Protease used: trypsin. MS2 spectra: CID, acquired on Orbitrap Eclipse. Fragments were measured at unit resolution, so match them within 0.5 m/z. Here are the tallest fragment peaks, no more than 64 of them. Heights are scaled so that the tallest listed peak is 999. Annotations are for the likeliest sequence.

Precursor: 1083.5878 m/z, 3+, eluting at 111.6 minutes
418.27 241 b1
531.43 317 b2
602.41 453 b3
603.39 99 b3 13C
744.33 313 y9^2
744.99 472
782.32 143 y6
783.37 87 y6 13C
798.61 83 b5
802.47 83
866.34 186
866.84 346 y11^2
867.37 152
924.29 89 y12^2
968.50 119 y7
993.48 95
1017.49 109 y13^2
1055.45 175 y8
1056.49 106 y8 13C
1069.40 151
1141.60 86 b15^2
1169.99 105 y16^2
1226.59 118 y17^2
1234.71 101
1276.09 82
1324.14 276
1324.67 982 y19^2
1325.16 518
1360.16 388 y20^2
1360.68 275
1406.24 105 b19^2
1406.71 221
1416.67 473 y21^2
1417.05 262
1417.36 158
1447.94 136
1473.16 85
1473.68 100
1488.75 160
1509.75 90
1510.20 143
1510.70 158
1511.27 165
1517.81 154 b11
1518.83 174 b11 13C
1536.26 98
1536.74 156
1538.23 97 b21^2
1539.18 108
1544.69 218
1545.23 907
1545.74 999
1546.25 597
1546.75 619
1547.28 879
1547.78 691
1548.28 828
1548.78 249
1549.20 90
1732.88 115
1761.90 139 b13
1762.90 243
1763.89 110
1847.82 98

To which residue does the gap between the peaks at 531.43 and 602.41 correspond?
Observed 70.98, residue mass 71.04, matched to alanine (A).

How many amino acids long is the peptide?
Number of residues: 22.

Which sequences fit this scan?
  (tmtpro)-LLAPVLSAFWDEDK(tmtpro)SWTLETYR (confident, 99%)

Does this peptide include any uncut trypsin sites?
1 altogether: after K14.